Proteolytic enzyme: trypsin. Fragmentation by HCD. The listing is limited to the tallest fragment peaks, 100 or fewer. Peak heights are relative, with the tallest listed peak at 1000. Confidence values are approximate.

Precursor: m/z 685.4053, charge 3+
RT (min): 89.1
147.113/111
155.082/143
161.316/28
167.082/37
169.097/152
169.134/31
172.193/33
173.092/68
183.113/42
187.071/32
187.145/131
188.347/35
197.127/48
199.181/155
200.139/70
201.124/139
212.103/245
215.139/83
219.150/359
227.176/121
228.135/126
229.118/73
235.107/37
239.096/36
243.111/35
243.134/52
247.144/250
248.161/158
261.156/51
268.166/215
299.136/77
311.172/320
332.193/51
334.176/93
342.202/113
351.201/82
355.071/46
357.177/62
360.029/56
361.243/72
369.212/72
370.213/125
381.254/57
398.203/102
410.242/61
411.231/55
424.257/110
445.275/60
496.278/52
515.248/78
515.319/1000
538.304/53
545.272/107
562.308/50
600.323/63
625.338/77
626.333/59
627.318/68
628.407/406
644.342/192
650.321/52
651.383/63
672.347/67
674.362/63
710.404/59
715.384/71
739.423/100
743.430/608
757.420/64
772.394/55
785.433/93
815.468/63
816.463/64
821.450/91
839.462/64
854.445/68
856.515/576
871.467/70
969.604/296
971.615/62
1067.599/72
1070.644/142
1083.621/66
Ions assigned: 147.113 y1 | 155.082 int. PG | 187.145 int. LT-CO | 197.127 int. LT-H2O | 199.181 int. LI-CO | 200.139 int. LN-CO | 201.124 y4-NH3^2 | 212.103 int. PN | 215.139 int. LT | 219.150 a2 | 227.176 int. LI | 228.135 int. LN | 229.118 int. ID | 235.107 int. FS | 247.144 b2 | 248.161 y2 | 268.166 int. LPG | 299.136 int. SPN | 311.172 int. PNV | 334.176 b3 | 342.202 int. LID | 361.243 y3 | 369.212 int. PGLT | 398.203 int. SPNV | 424.257 int. PNVL | 515.319 y5 | 545.272 b5 | 626.333 b6-H2O | 627.318 b6-NH3 | 628.407 y6 | 644.342 b6 | 651.383 int. PNVLNL | 743.430 y7 | 757.420 b7 | 854.445 b8-NH3 | 856.515 y8 | 871.467 b8 | 969.604 y9 | 1070.644 y10
Top hit: VFSPNVLNLTLIDLPGLTK
Assignment confidence: 0.99
Calculated mass: 2053.1823 Da | Mass error: +5.7 ppm | Bond coverage: 15 of 18 | Neutral mass: 2053.194 Da | Residues whose order the peaks leave open: V1-F2, P4-N5, P15-G16